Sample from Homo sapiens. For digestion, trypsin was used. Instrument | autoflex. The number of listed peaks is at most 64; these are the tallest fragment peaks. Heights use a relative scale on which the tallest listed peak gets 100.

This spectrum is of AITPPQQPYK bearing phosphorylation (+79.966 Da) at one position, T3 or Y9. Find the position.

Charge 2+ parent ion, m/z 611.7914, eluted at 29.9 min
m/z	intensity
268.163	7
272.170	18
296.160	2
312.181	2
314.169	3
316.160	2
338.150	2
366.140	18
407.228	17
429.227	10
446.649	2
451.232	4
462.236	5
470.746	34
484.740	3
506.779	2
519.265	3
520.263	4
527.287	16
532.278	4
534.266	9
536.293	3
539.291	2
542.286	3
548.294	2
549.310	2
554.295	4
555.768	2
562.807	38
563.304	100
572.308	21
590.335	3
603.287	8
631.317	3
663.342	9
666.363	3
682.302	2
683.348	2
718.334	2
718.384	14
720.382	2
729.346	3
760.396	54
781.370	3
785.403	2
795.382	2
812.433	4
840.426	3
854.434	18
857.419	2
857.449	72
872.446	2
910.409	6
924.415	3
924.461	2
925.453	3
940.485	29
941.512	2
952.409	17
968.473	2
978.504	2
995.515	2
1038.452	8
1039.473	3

With the modification at T3, the peptide reads AIT(+79.97)PPQQPYK. Ion evidence (b3 at 366.140, y6 at 760.396 and y7 at 857.449) fits T3, not Y9.

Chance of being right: 0.99
Fragment matches:
407.228	y3
663.342	y5
760.396	y6
857.449	y7
429.227	y7^2
1038.452	y8
366.140	b3
840.426	y7-NH3
940.485	y8-H3PO4
470.746	y8-H3PO4^2
527.287	y9-H3PO4^2
268.163	b3-H3PO4
718.384	b7-H3PO4
978.504	b9-H3PO4
338.150	a3
562.807	prec-H3PO4^2
603.287	prec-NH3^2